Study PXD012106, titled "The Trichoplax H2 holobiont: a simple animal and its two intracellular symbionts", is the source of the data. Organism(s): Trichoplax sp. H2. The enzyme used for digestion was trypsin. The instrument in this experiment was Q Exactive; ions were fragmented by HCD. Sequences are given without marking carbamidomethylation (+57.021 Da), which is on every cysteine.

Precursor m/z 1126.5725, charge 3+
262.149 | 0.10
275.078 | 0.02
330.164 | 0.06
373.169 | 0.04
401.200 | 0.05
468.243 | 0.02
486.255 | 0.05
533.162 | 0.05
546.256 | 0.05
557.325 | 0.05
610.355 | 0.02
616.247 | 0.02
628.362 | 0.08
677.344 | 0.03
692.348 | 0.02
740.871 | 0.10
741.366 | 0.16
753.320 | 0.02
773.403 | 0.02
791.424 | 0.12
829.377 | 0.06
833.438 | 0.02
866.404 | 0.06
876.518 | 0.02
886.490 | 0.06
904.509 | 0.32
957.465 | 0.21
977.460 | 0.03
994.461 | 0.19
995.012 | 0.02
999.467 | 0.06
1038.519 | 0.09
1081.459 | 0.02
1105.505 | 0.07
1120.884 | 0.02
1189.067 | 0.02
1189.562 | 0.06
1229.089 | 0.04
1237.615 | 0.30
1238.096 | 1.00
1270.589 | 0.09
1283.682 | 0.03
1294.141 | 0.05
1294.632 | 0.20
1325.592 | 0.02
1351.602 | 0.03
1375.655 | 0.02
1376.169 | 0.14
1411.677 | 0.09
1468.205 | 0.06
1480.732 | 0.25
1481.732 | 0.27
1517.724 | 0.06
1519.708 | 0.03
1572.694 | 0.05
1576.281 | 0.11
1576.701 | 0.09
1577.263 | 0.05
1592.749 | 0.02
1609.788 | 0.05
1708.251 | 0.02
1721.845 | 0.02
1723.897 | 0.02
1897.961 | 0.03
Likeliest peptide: VKSELAYLPPYEEHLQPPLTDKPCRPNW, fairly confident
Backbone bonds with an ion: 11 of 27 | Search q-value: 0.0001 | Neutral mass: 3376.696 Da | Order not fixed by the main ion series: V1-L5, P10-H14, L15-Q16, P18-D21, P23-R25, P26-W28
Explained peaks: {"829.377": "y6", "957.465": "y7 +K", "692.348": "y11++", "1480.732": "y12 +P", "740.871": "y12++", "1721.845": "y14 +LQ", "1189.067": "y19++", "1237.615": "y20++ +P", "1294.141": "y21++ +L", "1375.655": "y22++ +Y", "557.325": "b5", "628.362": "b6 +A", "791.424": "b7 +Y", "904.509": "b8 +L", "1897.961": "b16", "1481.732": "b25++", "1229.089": "y20-NH3++", "610.355": "b6-H2O", "773.403": "b7-H2O", "886.490": "b8-H2O", "876.518": "a8", "1120.884": "precursor-NH3+++", "330.164": "int(SEL)", "401.200": "int(SELA)", "753.320": "int(PPYEEH)", "741.366": "y12++ isotope", "1189.562": "y19++ isotope"}